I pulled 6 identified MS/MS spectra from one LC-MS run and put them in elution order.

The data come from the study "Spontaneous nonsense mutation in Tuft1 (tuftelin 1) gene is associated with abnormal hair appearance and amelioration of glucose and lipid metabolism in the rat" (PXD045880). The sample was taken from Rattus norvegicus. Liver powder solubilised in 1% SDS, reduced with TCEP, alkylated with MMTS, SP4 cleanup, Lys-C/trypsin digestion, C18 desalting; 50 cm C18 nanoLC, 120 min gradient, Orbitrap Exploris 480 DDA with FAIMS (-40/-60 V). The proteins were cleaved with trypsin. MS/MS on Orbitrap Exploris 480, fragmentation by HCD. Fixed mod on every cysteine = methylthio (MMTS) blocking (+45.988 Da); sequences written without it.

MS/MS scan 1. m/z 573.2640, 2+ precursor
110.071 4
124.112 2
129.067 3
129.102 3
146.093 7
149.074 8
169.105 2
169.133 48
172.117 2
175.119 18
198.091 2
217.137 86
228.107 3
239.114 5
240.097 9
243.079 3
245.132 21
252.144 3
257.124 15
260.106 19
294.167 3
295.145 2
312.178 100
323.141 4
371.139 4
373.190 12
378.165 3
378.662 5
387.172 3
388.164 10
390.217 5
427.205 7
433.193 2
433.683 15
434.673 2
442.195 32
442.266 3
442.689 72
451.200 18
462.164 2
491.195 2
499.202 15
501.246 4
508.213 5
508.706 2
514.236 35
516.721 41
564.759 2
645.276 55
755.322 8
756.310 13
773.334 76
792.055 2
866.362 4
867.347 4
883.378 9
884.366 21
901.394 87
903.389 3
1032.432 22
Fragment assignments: 175.119 y1 +R, 312.178 y2 +H, 427.205 y3 +D, 514.236 y4 +S, 645.276 y5 +M, 323.141 y5++, 773.334 y6 +Q, 387.172 y6++, 901.394 y7 +Q, 451.200 y7++, 1032.432 y8 +M, 516.721 y8++, 245.132 b2 +IM, 373.190 b3 +Q, 501.246 b4 +Q, 294.167 y2-H2O, 755.322 y6-H2O, 756.310 y6-NH3, 378.165 y6-H2O++, 378.662 y6-NH3++, 883.378 y7-H2O, 884.366 y7-NH3, 442.195 y7-H2O++, 442.689 y7-NH3++, 508.213 y8-NH3++, 217.137 a2, 257.124 int. QQ, 260.106 int. MQ, 388.164 int. MQQ, 462.164 int. QMSD, 110.071 H immonium
Call: IMQQMSDHR [high, 99%]
Backbone bonds with an ion: 8 of 8 | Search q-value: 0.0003 | Protein match: N(G),N(G)-dimethylarginine dimethylaminohydrolase 1 (Ddah1, O08557)

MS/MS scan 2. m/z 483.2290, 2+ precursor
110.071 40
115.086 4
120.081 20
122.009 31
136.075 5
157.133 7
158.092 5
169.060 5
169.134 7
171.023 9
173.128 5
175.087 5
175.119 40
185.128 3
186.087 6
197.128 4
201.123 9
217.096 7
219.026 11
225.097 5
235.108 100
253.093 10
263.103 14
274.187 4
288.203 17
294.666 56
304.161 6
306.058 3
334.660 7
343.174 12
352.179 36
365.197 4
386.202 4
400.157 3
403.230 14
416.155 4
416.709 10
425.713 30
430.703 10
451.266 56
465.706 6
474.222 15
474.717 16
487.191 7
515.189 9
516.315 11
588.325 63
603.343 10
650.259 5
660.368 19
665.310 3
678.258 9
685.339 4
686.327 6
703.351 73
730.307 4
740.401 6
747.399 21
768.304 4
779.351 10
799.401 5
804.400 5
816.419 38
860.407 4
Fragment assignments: 175.119 y1 +R, 288.203 y2 +I, 451.266 y3 +Y, 588.325 y4 +H, 294.666 y4++, 703.351 y5 +D, 352.179 y5++, 425.713 y6++ +F, 263.103 b2 +DF, 515.189 b4 +DH, 678.258 b5 +Y, 158.092 y1-NH3, 685.339 y5-H2O, 686.327 y5-NH3, 343.174 y5-H2O++, 416.709 y6-H2O++, 235.108 a2, 487.191 a4, 650.259 a5, 474.222 p-H2O++, 474.717 p-NH3++, 225.097 int. DH-CO, 253.093 int. DH, 416.155 int. DHY, 110.071 H immonium, 120.081 F immonium, 136.075 Y immonium
Call: DFDHYIR [high, 99%]
Backbone bonds with an ion: 6 of 6 | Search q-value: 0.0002 | Protein match: Kynurenine--oxoglutarate transaminase 1 (Kyat1, Q08415)

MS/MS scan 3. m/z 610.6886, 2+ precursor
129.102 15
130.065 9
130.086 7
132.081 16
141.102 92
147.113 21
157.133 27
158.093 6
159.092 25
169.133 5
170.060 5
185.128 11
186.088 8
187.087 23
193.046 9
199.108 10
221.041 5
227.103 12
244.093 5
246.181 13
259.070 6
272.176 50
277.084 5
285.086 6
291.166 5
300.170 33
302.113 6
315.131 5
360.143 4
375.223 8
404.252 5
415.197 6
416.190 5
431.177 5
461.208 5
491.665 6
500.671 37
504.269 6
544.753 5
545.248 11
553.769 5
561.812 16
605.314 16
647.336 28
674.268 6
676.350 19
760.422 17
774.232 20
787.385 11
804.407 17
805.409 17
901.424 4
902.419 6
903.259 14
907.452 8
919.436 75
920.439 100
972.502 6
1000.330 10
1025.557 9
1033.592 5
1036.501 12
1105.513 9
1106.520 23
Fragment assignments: 147.113 y1 +K, 774.232 y8, 1000.330 y10 +PE, 500.671 y10++, 221.041 b2 +CA, 129.102 y1-H2O, 130.086 y1-NH3, 491.665 y10-H2O++, 193.046 a2
Call: CAPEGTGGCCGK [fairly high, 90%]
Backbone bonds with an ion: 3 of 11 | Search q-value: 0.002 | Protein match: Arsenite methyltransferase (As3mt, Q8VHT6)
Likely interfering peptide: LWDQATEEVK, charge 2, m/z 609.81; its peaks: 246.181 y2, 300.170 b2, 375.223 y3, 415.197 b3, 504.269 y4, 605.314 y5, 676.350 y6, 804.407 y7, 919.436 y8, 1105.513 y9

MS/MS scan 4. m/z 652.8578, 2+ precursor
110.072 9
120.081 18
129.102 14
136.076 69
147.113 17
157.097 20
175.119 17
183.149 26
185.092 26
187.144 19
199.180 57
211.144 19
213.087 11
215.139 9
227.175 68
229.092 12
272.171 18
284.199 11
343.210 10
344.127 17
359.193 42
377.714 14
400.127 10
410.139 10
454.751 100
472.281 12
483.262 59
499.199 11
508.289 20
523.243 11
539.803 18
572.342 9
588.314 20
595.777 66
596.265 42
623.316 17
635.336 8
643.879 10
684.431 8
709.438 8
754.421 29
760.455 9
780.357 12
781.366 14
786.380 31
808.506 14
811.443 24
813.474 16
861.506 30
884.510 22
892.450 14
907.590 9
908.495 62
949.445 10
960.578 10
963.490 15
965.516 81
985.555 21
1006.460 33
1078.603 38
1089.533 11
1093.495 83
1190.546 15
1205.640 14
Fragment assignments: 147.113 y1 +K, 359.193 y3 +PD, 472.281 y4 +L, 684.431 y6 +VL, 813.474 y7 +E, 884.510 y8 +A, 985.555 y9 +T, 1205.640 y11 +GY, 157.097 b2 +VG, 129.102 a2, 136.076 Y immonium
Call: VGYTAEVLLPDK [high, 99%]
Backbone bonds with an ion: 9 of 11 | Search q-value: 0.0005
Likely interfering peptide: LPSGYYDFSVR, charge 2, m/z 652.32; its peaks: 175.119 y1, 211.144 b2, 508.289 y4, 623.316 y5, 786.380 y6, 949.445 y7, 1006.460 y8, 1093.495 y9, 1190.546 y10

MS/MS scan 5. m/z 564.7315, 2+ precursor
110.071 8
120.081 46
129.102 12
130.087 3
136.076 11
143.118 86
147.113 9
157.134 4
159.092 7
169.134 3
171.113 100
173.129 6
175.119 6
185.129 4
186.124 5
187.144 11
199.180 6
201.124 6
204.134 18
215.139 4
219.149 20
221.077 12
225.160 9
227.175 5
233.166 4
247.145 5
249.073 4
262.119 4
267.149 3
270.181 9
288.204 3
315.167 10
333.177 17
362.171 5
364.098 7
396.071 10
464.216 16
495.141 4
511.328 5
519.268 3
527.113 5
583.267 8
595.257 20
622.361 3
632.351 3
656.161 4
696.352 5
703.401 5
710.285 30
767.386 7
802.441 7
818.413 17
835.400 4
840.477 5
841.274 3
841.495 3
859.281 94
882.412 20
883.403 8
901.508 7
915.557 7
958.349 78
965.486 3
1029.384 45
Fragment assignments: 147.113 y1 +K, 204.134 y2 +G, 333.177 y3 +E, 464.216 y4 +M, 595.257 y5 +M, 710.285 y6 +D, 859.281 y7 +C, 958.349 y8 +V, 1029.384 y9 +A, 171.113 b2 +VA, 270.181 b3 +V, 129.102 y1-H2O, 130.087 y1-NH3, 186.124 y2-H2O, 315.167 y3-H2O, 841.274 y7-H2O, 143.118 a2, 221.077 int. VC-CO, 249.073 int. VC, 364.098 int. VCD, 396.071 int. CDM, 495.141 int. VCDM, 527.113 int. CDMM
Call: VAVCDMMEGK [high, 99%]
Backbone bonds with an ion: 9 of 9 | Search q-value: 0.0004 | Protein match: Ubiquitin-conjugating enzyme E2 Z (Ube2z, Q3B7D1)

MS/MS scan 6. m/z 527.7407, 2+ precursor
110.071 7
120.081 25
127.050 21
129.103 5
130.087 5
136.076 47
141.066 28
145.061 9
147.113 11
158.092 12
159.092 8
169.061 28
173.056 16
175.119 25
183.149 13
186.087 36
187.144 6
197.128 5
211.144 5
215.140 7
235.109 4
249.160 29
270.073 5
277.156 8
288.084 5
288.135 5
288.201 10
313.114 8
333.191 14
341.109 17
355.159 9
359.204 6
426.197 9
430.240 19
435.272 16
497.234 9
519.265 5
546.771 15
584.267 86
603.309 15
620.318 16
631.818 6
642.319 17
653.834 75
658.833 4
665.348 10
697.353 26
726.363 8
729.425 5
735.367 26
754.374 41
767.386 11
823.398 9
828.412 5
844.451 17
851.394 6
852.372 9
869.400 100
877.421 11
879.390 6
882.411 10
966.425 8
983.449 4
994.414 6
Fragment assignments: 147.113 y1 +K, 333.191 y2 +W, 519.265 y3 +W, 620.318 y4 +T, 767.386 y5 +F, 882.411 y6 +D, 173.056 b2 +GD, 288.084 b3 +D, 129.103 y1-H2O, 130.087 y1-NH3, 270.073 b3-H2O, 145.061 a2, 120.081 F immonium, 159.092 W immonium
Call: GDDFTWWK [fairly high, 90%]
Backbone bonds with an ion: 6 of 7 | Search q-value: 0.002 | Protein match: AFG3 (ATPase family gene 3)-like 1 (Afg3l1, A0A8I6GMC1)